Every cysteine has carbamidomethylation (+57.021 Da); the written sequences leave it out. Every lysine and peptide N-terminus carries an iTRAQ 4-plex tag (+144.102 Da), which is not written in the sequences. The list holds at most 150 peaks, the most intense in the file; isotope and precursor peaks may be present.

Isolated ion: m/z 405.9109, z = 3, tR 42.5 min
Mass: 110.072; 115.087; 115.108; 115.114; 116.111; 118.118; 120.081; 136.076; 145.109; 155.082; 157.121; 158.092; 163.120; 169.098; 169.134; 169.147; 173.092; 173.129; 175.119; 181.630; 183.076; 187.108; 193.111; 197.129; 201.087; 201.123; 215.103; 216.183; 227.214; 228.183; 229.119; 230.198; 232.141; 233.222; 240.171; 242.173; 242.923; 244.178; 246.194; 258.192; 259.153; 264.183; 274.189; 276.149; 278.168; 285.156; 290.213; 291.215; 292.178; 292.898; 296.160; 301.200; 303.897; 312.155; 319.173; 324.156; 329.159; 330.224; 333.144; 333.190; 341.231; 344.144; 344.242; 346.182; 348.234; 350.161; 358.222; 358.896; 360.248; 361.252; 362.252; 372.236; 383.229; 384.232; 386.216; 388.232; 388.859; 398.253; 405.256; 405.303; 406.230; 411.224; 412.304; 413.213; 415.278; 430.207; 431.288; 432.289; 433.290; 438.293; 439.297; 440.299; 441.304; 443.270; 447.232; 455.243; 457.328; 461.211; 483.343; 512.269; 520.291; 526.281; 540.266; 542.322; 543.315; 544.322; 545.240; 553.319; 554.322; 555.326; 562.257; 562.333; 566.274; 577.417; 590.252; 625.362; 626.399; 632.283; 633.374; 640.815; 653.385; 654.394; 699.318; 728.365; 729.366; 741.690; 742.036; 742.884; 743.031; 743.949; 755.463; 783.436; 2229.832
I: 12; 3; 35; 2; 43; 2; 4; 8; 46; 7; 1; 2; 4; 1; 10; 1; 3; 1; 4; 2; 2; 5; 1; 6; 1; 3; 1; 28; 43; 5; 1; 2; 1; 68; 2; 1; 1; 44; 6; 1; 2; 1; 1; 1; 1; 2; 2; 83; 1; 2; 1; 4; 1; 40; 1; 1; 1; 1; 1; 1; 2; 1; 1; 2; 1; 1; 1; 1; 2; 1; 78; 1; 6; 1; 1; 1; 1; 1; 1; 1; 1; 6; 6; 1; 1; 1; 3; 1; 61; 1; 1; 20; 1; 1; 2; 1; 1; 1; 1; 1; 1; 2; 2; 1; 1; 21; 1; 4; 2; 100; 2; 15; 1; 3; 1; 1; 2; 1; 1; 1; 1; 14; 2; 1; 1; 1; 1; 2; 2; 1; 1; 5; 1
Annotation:
  291.215 y1
  362.252 y2
  181.630 y2^2
  433.290 y3
  562.333 y4
  244.178 b1
  341.231 b2
  440.299 b3
  555.326 b4
  654.394 b5
  783.436 b6
  274.189 y1-17
  344.242 y2-18
  415.278 y3-18
  544.322 y4-18
  216.183 a1
  412.304 a3
  626.399 a5
  169.134 internal PV-28
  173.092 internal EA-28
  183.076 internal EA-18
  187.108 internal VD-28
  197.129 internal PV
  201.087 internal EA
  201.123 internal VE-28
  215.103 internal VD
  229.119 internal VE
  312.155 internal PVD
  344.144 internal DVE
  411.224 internal PVDV
  540.266 internal PVDVE
  145.109 cleaved tag
  115.108 reporter
  115.114 reporter
  116.111 reporter
  441.304 b3 13C
Sequences that fit:
  VPVDVEAAK (very strong)
Modified residues: only the fixed ones
Theoretical neutral mass: 1214.7114 Da
Matched intensity: 73%
Bonds covered: 8 of 8
Source protein: Cysteine desulfurase IscS (iscS, Q5F8X4)
Residues: 188-196
Protein's organism: Neisseria gonorrhoeae
Neutral mass: 1214.711 Da
Stretches of unproven order: none

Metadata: Organism: Neisseria gonorrhoeae. Sample conditions: material: cells; medium: GC agar; time: 20 h growth; extract: whole-cell lysate, tryptic peptides; itraq channels: reference strain ATCC 49226 (114) and three cephalosporin-resistant clinical isolates (115, 116, 117). For digestion, trypsin was used. Source instrument: Q Exactive.